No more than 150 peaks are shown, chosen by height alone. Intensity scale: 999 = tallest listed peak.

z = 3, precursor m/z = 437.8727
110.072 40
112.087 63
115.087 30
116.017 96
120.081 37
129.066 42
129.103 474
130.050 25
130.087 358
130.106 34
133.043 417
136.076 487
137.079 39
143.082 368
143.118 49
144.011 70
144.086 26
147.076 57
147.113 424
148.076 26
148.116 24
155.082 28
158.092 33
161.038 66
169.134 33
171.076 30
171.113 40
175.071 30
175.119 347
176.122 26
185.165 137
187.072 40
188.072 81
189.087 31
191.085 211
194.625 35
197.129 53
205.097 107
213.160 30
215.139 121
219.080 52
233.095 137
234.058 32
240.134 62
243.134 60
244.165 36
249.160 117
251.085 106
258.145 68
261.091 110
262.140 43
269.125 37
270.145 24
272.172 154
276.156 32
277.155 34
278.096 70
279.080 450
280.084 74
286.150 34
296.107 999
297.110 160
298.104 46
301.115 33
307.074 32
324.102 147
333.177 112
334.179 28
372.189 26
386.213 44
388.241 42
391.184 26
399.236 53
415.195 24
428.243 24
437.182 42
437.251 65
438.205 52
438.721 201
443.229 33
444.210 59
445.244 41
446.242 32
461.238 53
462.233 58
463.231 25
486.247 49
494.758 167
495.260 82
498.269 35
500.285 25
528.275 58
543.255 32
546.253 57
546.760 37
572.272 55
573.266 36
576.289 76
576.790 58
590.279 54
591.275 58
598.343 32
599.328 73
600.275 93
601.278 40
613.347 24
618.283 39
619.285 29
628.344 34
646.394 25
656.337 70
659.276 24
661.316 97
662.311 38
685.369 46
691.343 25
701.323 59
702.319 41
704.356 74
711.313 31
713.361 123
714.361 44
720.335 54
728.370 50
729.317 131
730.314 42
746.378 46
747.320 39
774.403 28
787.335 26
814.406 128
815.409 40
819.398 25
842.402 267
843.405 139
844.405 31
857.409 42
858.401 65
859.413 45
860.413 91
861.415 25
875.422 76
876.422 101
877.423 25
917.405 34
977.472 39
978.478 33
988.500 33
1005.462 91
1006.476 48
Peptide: C(+57.02)YLEREQGEK
Certainty: confident, 99%
PTMs: carbamidomethylation on C1
Chemical formula: C54H86N16O20S
Monoisotopic mass: 1310.5925 Da
Mass error: +2.9 ppm
Bonds covered: 9 of 9
Stretches of unproven order: none
Marked peaks: 147.11 -> y1 | 276.16 -> y2 | 333.18 -> y3 | 461.24 -> y4 | 590.28 -> y5 | 746.38 -> y6 | 875.42 -> y7 | 988.50 -> y8 | 494.76 -> y8^2 | 576.29 -> y9^2 | 324.10 -> b2 | 129.10 -> y1-18 | 130.09 -> y1-17 | 258.15 -> y2-18 | 443.23 -> y4-18 | 444.21 -> y4-17 | 572.27 -> y5-18 | 728.37 -> y6-18 | 857.41 -> y7-18 | 858.40 -> y7-17 | 486.25 -> y8-17^2 | 133.04 -> a1 | 296.11 -> a2 | 399.24 -> internal LER | 415.20 -> internal ERE | 528.28 -> internal LERE | 543.26 -> internal EREQ | 112.09 -> immonium R-17 | 136.08 -> immonium Y | 130.11 -> y1-18+i | 137.08 -> immonium Y+i | 148.12 -> y1+i | 297.11 -> a2+i | 334.18 -> y3+i | 495.26 -> y8^2+i | 576.79 -> y9^2+i

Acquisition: The sample comes from Homo sapiens. Enzyme used for proteolysis: trypsin. Fragmentation mode: HCD.